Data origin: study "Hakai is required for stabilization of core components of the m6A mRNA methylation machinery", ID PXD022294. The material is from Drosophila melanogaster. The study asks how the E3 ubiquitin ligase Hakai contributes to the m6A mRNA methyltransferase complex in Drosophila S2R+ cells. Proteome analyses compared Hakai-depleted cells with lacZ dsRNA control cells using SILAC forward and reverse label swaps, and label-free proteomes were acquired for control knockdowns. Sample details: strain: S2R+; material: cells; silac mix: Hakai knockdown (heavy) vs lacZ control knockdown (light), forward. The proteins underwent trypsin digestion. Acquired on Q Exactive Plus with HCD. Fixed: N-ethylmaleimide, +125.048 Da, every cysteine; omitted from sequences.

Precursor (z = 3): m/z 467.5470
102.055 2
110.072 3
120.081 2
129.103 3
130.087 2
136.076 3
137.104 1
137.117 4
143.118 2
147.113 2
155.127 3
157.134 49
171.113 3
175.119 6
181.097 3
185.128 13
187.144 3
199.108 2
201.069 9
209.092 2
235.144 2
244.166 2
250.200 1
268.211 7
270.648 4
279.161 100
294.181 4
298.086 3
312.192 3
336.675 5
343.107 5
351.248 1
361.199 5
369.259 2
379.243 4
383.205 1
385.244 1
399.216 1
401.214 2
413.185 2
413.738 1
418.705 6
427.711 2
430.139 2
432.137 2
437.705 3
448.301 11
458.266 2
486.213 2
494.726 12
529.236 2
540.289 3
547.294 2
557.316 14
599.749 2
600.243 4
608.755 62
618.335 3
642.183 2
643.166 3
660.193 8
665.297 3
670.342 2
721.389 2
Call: AICNSDDPRER
Est. probability: 99%
Modified residues: only the fixed ones | Monoisotopic mass: 1399.6150 Da | Explained intensity: 69% | Bonds covered: 7 of 10 | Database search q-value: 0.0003 | Protein match: non-specific serine/threonine protein kinase (Pak3, A0A0B4KGS4)
Peak annotations: y1 175.12; y4 557.32; y4^2 279.16; y5^2 336.68; y7^2 437.71; y8^2 494.73; y9^2 608.76; y10^2 665.30; b2 185.13; b3 413.19; y4-NH3 540.29; y4-NH3^2 270.65; y8-NH3^2 486.21; y9-H2O^2 599.75; y9-NH3^2 600.24; a2 157.13; int. CN 343.11; int. PRE 383.21; int. CNS 430.14; int. NSDD 432.14; Imm-E 102.06